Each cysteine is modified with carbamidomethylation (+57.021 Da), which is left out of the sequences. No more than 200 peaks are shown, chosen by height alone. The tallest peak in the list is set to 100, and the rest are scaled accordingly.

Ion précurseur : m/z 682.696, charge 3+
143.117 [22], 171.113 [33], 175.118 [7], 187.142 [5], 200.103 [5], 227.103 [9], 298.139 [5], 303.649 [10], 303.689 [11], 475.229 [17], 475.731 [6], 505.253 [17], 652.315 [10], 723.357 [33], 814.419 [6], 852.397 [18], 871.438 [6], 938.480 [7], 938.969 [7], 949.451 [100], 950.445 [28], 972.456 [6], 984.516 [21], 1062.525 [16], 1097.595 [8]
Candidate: VAAGESLDKLLPEAFAVCR 99%
Molecular formula: C90H148N24O28S | Calculated monoisotopic mass: 2045.0616 Da | Measured neutral mass: 2045.066 Da
Interpreted peaks:
y1 175.118
y4 505.253
y5 652.315
y6 723.357
y7 852.397
y8 949.451
y8^2 475.229
y9 1062.525
y17^2 938.480
b2 171.113
b9 871.438
a2 143.117
int(AAG) 200.103
int(PE) 227.103
int(PEA) 298.139
y8^2+i 475.731

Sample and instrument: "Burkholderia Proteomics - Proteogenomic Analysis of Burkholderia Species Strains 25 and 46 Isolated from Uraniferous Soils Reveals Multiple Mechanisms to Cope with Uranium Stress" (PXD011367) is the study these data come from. Organism(s): Burkholderia sp. H5.7(2011). Experimental condition: strain: SRS-46; genome: SAMN08567954; material: cells; treatment: untreated (no uranium); dose: 0 µM uranium; time: 1 day; medium: 4 M medium with 0.04% yeast extract. For digestion, trypsin was used. Instrument: Q Exactive.